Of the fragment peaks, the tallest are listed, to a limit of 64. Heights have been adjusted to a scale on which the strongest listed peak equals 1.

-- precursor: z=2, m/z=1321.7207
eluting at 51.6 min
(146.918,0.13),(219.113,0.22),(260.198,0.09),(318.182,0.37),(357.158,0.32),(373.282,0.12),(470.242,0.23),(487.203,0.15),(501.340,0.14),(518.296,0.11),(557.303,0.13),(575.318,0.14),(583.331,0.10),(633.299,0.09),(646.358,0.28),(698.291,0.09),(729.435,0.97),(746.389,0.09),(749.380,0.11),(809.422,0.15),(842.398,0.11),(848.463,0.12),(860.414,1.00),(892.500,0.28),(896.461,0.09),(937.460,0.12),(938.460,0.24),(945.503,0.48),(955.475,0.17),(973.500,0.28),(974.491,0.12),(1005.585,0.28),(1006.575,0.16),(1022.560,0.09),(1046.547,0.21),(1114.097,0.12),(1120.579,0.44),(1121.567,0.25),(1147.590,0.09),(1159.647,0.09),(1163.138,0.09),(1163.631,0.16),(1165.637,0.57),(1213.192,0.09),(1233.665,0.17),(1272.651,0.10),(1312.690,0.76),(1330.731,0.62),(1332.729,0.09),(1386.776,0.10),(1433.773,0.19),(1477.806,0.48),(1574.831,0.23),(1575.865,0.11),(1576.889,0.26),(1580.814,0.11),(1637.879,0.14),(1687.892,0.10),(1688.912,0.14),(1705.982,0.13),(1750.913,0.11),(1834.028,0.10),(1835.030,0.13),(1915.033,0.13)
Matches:
  AFVVTGAYEKVFPLDIYPMQLLK | 99%
Mods: none; Matched intensity: 54%; Protein's organism: Cellulophaga lytica; Measured neutral mass: 2641.427 Da
What each peak is: b2 (219.113) | y2 (260.198) | b3 (318.182) | internal-PMQ (357.158) | y3 (373.282) | internal-PMQL (470.242) | y4 (501.340) | b5 (518.296) | b6-H2O (557.303) | b6 (575.318) | internal-PMQLL (583.331) | b7 (646.358) | y6 (729.435) | b8 (809.422) | y7 (892.500) | b9 (938.460) | y8 (1005.585) | y20 2+ (1163.138) | y20 2+ isotope (1163.631) | b11 (1165.637) | b12 (1312.690) | y11 (1330.731) | y12 (1477.806) | y13 (1576.889) | b15 (1637.879) | y15 (1834.028) | y15 isotope (1835.030)

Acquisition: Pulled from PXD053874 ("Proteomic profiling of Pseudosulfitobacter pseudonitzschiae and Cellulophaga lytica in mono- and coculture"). Organisms in this study: Cellulophaga lytica and Pseudosulfitobacter pseudonitzschiae. Recorded for this sample: material: cells from agar colonies; medium: RMAR agar (1.2% agar). Digest: trypsin. Acquisition: HCD on Orbitrap Exploris 480.